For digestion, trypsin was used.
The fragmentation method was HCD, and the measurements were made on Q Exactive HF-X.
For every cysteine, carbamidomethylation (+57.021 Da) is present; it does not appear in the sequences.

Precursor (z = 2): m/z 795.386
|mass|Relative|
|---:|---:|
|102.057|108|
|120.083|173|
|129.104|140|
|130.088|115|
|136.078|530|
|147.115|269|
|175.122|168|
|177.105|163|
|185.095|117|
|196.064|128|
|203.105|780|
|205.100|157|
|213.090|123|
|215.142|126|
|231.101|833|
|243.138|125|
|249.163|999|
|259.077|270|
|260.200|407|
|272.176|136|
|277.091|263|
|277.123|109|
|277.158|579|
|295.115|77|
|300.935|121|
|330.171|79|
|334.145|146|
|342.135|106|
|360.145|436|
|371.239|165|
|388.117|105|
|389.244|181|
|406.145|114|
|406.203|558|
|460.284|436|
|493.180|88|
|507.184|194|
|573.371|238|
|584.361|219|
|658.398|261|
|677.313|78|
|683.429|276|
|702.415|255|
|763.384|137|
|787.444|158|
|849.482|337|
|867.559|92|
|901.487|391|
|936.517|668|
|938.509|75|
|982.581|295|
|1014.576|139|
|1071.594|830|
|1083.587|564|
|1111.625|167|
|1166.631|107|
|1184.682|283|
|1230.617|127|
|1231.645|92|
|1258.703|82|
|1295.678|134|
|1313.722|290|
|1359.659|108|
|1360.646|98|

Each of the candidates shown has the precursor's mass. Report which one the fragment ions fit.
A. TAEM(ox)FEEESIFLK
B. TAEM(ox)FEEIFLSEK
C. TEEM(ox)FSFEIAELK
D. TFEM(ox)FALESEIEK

C, that is, TEEM(ox)FSFEIAELK.

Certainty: 0.99
Labelled peaks:
| m/z | ion |
|---|---|
| 231.101 | b2 |
| 203.105 | a2 |
| 936.517 | y8 |
| 1083.587 | y9 |
| 360.145 | b3 |
| 460.284 | y4 |
| 260.200 | y2 |
| 849.482 | y7 |
| 147.115 | y1 |
| 702.415 | y6 |
| 573.371 | y5 |
| 507.184 | b4 |
| 389.244 | y3 |
| 120.083 | F immonium |
| 371.239 | y3-H2O |
| 129.104 | y1-H2O |
| 763.384 | precursor-CH4SO^2 |
| 1295.678 | y11-CH4SO |
| 1230.617 | y10 |
| 213.090 | b2-H2O |
| 130.088 | y1-NH3 |
| 102.057 | E immonium |
| 1359.659 | y11 |
| 1166.631 | y10-CH4SO |
| 342.135 | b3-H2O |